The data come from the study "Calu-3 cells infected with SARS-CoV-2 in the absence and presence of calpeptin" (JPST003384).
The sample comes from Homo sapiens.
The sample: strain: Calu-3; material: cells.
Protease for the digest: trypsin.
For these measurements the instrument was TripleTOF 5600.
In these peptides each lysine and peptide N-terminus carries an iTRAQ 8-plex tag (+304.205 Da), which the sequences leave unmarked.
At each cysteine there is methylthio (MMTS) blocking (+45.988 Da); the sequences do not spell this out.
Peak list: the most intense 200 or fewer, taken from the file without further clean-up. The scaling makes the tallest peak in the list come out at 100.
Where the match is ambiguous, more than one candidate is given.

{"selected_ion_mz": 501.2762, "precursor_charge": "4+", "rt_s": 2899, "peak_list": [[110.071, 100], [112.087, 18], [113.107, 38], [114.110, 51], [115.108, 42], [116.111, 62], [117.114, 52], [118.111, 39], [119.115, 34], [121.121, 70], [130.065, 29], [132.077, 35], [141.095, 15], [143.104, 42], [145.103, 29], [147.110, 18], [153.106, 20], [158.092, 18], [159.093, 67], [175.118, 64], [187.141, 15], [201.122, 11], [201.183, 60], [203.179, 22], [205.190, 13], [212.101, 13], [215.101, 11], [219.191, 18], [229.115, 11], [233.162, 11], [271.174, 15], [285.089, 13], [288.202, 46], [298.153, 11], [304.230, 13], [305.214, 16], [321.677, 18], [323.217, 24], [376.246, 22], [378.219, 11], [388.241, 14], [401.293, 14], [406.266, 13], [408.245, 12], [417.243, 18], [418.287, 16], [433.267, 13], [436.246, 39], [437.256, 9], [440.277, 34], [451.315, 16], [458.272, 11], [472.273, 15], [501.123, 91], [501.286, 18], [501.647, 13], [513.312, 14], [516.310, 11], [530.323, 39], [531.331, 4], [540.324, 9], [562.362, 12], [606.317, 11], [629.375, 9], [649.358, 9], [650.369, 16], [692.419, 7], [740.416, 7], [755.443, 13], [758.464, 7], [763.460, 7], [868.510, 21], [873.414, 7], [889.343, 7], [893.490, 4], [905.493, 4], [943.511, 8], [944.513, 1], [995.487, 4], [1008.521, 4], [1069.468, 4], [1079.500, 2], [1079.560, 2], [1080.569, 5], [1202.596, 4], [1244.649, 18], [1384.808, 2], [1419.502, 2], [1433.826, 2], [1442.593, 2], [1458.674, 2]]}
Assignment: TRFPHWDEVLELR
Match probability: 0.99
Elemental formula: C85[13C]7H140N25[15N]O24 | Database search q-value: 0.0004 | Source protein: RasGAP-activating-like protein 1 (RASAL1, O95294) | Residues: 175-187 | Organism: Homo sapiens | Neutral mass: 2001.076 Da | Order not fixed by the main ion series: F3-H5, W6-D7, E8-V9
What each peak is: 110.071 H immonium; 112.087 R-NH3 immonium; 113.107 reporter; 114.110 reporter; 115.108 reporter; 116.111 reporter; 117.114 reporter; 118.111 reporter; 119.115 reporter; 121.121 reporter; 158.092 y1-NH3; 159.093 W immonium; 175.118 y1; 271.174 y2-NH3; 288.202 y2; 305.214 tag ion; 406.266 b1; 417.243 y3; 472.273 b5++; 513.312 y4-NH3; 530.323 y4; 531.331 y4 isotope; 562.362 b2; 740.416 y6-H2O; 905.493 b12-H2O++; 1244.649 b7